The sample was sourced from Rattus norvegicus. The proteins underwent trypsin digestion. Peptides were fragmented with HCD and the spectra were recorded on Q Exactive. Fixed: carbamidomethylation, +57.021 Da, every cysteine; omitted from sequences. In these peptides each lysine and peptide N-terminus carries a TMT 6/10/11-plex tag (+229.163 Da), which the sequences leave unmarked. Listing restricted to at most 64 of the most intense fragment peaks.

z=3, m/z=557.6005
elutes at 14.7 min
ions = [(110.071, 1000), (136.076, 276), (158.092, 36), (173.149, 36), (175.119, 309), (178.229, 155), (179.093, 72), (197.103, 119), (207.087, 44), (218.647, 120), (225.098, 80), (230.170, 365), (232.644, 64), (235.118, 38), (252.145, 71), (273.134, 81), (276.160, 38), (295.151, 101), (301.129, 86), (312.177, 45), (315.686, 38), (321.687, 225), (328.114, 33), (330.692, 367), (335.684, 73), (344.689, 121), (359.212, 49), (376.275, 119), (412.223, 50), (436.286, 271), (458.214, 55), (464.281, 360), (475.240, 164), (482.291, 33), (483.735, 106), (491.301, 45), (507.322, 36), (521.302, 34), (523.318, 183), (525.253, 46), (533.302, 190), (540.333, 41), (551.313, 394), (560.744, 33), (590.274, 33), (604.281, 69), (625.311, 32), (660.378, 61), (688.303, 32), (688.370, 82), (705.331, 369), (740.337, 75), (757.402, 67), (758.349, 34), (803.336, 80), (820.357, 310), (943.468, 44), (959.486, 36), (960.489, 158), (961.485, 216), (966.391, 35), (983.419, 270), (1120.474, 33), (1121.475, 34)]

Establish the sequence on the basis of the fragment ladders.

From precursor m/z 557.6005 and charge 3+, the neutral mass comes to 1669.780 Da.

y series | from C-terminus | start H2O + H+ (19.018):
y1 175.119: +156.101 = R
y2 312.177: +137.058 = H
y3 475.240: +163.063 = Y
y4 604.281: +129.041 = E
y5 705.331: +101.050 = T
y6 820.357: +115.026 = D
y7 983.419: +163.062 = Y
y8 1120.474: +137.055 = H
Last y -> MH+ (whole peptide): 550.31 = a gap (residues unknown)

b ladder as read from the N-terminus, with a proton (1.007) as the base:
b2 464.281: +463.274 = a gap that could be A + Y, or F + S, or H + P, after taking off the terminal +229.16
b3 551.313: +87.032 = S
b4 688.370: +137.057 = H

What the steps support is <463.274>SHYDTEYHR; they leave the rest open.

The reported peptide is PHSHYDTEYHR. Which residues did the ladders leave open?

Gap 463.274 -> (tmt)-PH (463.275)
The whole peptide comes to 1669.780 Da, against 1669.780 measured.

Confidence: confident, 99%
Fragment assignments: [(110.071, "imm(H)"), (551.313, "b3"), (705.331, "y5"), (230.170, "whole tag"), (464.281, "b2"), (820.357, "y6"), (175.119, "y1"), (136.076, "imm(Y)"), (436.286, "a2"), (983.419, "y7"), (533.302, "b3-H2O"), (523.318, "a3"), (475.240, "y3"), (344.689, "b4++"), (197.103, "HS-CO internal"), (483.735, "b6++"), (295.151, "y2-NH3"), (301.129, "HY internal"), (688.370, "b4"), (273.134, "HY-CO internal"), (803.336, "y6-NH3"), (225.098, "HS internal"), (335.684, "b4-H2O++"), (604.281, "y4"), (232.644, "b2++"), (660.378, "a4"), (458.214, "y3-NH3"), (525.253, "b7-H2O++"), (312.177, "y2"), (207.087, "HS-H2O internal"), (276.160, "b3++"), (158.092, "y1-NH3"), (966.391, "y7-NH3"), (1121.475, "y8 M+1"), (1120.474, "y8"), (560.744, "y8++"), (688.303, "y5-NH3")]